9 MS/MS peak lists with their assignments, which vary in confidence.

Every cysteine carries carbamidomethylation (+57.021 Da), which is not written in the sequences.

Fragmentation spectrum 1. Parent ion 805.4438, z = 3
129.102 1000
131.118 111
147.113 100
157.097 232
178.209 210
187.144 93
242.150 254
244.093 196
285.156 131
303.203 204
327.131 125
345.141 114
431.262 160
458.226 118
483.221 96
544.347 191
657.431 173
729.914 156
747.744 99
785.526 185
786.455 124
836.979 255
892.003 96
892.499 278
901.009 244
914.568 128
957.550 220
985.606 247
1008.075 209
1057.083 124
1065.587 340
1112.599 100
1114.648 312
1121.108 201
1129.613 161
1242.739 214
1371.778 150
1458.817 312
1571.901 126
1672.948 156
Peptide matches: {"[+42.0106]-IQDTLQTLSEKEAEKLLQGVK via the M+1 peak": "95%", "[+42.0106]-IQ[+0.9840]DTLQTLSEKEAEKLLQGVK": "5%"}
Either deamidation, or the instrument picked a heavier isotope.
Calculated monoisotopic mass: 2412.3112 Da
Interpreted peaks, assuming the first: 129.102 y1-H2O | 147.113 y1 | 157.097 int. GV | 242.150 int. LQ | 244.093 int. QD | 285.156 int. QGV | 303.203 y3 | 327.131 int. QDT-H2O | 345.141 int. QDT | 431.262 y4 | 458.226 int. QDTL | 544.347 y5 | 657.431 y6 | 729.914 y13^2+ | 785.526 y7 | 786.455 y14^2+ | 836.979 y15^2+ | 892.003 y16-H2O^2+ | 892.499 y16-NH3^2+ | 901.009 y16^2+ | 914.568 y8 | 957.550 y17^2+ | 985.606 y9 | 1008.075 y18^2+ | 1057.083 y19-NH3^2+ | 1065.587 y19^2+ | 1114.648 y10 | 1121.108 y20-NH3^2+ | 1129.613 y20^2+ | 1242.739 y11 | 1371.778 y12 | 1458.817 y13 | 1571.901 y14 | 1672.948 y15

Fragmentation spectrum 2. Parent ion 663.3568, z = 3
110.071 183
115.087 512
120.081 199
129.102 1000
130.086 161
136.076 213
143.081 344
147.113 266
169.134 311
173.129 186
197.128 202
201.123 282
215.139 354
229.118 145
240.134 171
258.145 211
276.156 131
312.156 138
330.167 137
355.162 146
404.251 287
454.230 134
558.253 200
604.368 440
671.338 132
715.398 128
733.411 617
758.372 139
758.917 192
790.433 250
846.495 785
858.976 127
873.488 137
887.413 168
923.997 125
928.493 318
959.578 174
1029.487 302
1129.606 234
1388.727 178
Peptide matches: {"[+42.0106]-VETVKNGEEILESLKEK via the M+1 peak": "95%"}
Calculated monoisotopic mass: 1986.0521 Da
Interpreted peaks: 129.102 y1-H2O | 130.086 y1-NH3 | 147.113 y1 | 258.145 y2-H2O | 276.156 y2 | 312.156 int. ETV-H2O | 330.167 int. ETV | 404.251 y3 | 604.368 y5 | 715.398 y6-H2O | 733.411 y6 | 758.917 y13^2+ | 846.495 y7 | 858.976 y15^2+ | 959.578 y8 | 1388.727 y12

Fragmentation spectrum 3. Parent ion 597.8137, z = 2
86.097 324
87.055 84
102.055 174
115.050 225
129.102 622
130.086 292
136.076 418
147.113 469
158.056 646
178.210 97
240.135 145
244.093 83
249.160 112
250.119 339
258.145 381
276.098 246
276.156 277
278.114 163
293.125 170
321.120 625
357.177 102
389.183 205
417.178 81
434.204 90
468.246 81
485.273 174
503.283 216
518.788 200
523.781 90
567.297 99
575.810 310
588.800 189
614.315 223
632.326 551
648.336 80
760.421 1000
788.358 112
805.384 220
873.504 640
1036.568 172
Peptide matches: not identified

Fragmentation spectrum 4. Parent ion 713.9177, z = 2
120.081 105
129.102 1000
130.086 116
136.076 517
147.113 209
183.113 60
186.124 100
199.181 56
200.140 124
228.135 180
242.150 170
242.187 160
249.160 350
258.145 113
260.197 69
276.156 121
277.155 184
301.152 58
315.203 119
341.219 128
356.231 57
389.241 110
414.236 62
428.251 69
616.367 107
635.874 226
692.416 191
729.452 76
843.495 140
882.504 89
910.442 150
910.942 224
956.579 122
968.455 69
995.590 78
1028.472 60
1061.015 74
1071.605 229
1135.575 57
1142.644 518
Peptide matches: {"[+42.0106]-LKADLNINIIEK via the M+1 peak": "99%"}
Calculated monoisotopic mass: 1424.8239 Da
Interpreted peaks: 129.102 y1-H2O | 130.086 y1-NH3 | 147.113 y1 | 258.145 y2-H2O | 276.156 y2 | 341.219 int. LNI | 389.241 y3 | 428.251 int. KADL | 616.367 y5 | 635.874 y11^2+ | 729.452 y6 | 843.495 y7 | 956.579 y8 | 1071.605 y9 | 1142.644 y10

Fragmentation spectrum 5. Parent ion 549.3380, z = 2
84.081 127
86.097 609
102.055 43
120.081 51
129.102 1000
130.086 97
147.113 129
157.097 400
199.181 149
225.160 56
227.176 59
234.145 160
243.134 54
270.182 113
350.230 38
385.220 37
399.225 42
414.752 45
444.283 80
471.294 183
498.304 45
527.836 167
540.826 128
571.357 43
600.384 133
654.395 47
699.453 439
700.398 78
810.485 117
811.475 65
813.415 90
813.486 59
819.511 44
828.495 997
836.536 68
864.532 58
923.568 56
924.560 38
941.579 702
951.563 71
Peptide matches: {"[+42.0106]-IIEVRPISK via the M+1 peak": "99%"}
Calculated monoisotopic mass: 1095.6652 Da
Interpreted peaks: 84.081 immonium K-NH3 | 86.097 immonium L/I | 102.055 immonium E | 129.102 y1-H2O | 130.086 y1-NH3 | 147.113 y1 | 234.145 y2 | 243.134 int. IE | 350.230 y6^2+ | 385.220 int. EVR | 414.752 y7^2+ | 444.283 y4 | 471.294 y8^2+ | 498.304 int. IEVR | 600.384 y5 | 699.453 y6 | 810.485 y7-H2O | 811.475 y7-NH3 | 828.495 y7 | 923.568 y8-H2O | 924.560 y8-NH3 | 941.579 y8

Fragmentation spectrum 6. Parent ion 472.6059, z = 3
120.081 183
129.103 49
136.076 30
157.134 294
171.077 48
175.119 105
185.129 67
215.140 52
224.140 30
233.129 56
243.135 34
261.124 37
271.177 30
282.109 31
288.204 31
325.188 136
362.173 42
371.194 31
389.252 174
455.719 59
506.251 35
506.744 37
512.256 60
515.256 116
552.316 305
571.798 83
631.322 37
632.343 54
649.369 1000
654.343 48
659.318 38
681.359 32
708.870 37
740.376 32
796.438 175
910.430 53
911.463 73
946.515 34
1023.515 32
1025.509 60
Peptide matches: not identified

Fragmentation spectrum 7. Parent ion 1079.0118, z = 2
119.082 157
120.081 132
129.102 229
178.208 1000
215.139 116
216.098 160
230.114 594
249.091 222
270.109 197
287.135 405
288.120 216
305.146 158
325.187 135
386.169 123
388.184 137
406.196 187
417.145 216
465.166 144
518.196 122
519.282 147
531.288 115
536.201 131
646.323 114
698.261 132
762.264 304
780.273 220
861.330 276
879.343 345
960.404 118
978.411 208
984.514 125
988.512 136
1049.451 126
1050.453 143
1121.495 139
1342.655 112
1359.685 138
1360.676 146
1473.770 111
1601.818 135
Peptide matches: not identified

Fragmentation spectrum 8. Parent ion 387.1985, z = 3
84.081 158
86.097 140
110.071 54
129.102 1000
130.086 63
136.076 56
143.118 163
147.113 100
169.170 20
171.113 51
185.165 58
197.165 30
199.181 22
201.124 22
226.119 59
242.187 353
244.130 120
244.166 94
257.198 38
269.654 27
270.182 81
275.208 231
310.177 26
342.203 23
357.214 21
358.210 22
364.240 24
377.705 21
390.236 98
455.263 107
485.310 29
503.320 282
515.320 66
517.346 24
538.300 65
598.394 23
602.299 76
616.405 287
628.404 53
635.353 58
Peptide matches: none found

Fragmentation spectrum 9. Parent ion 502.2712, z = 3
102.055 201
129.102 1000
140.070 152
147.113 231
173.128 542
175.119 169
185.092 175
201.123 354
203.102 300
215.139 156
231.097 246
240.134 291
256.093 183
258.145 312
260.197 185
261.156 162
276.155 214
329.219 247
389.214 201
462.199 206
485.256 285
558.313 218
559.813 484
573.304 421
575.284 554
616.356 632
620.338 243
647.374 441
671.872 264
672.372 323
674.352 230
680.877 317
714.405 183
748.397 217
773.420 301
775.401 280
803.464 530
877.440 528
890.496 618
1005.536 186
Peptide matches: {"[+42.0106]-TELLKEQSETRK via the M+1 peak": "99%"}
Calculated monoisotopic mass: 1502.7940 Da
Interpreted peaks: 102.055 immonium E | 129.102 y1-H2O | 147.113 y1 | 559.813 y9^2+ | 616.356 y10^2+ | 620.338 y5 | 671.872 y11-H2O^2+ | 672.372 y11-H2O^2+ iso1 | 680.877 y11^2+ | 748.397 y6 | 877.440 y7 | 1005.536 y8

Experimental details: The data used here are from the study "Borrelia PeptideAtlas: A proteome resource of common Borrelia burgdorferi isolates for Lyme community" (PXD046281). Sampled organism(s): Borreliella burgdorferi.